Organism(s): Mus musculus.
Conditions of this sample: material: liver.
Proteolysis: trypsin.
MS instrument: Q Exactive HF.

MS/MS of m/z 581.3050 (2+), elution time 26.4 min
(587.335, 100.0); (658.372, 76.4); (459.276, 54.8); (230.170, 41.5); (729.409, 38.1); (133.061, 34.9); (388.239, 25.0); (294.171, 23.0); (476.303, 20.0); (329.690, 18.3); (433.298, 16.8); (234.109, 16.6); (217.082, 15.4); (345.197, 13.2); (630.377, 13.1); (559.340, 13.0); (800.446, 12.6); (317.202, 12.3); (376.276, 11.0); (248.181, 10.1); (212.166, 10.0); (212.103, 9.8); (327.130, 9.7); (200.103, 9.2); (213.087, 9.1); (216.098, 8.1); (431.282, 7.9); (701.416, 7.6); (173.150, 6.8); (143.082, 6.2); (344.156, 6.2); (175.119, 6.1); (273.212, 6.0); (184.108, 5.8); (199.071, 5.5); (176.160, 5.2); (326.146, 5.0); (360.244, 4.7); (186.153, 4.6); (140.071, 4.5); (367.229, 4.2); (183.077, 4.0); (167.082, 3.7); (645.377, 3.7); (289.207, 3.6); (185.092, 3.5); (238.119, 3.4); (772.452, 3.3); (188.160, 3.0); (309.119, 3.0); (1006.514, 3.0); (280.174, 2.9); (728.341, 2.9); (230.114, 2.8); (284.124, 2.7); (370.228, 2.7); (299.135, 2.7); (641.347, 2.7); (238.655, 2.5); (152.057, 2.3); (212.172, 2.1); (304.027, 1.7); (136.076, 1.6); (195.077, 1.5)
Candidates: {"[TMT6plex]-SAAQAAAQTN": "99%"}
Modifications: a TMT 6/10/11-plex tag on the N-terminus; Calculated mass: 1160.5989 Da; Precursor error: -2.9 ppm; Cleavages seen: 9 of 9; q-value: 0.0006; Organism: Mus musculus; Cleavage: one end was not made by the enzyme; Residues the ladder does not order: none
Ion assignments: 133.061 (y1), 143.082 (AA internal), 200.103 (AQ internal), 212.103 (QT-H2O internal), 216.098 (y2-H2O), 217.082 (y2-NH3), 230.114 (QT internal), 230.170 (cleaved tag), 234.109 (y2), 289.207 (a1), 317.202 (b1), 344.156 (y3-H2O), 360.244 (a2), 370.228 (b2-H2O), 388.239 (b2), 431.282 (a3), 459.276 (b3), 559.340 (a4), 587.335 (b4), 630.377 (a5), 641.347 (b5-NH3), 658.372 (b5), 701.416 (a6), 729.409 (b6), 772.452 (a7), 800.446 (b7)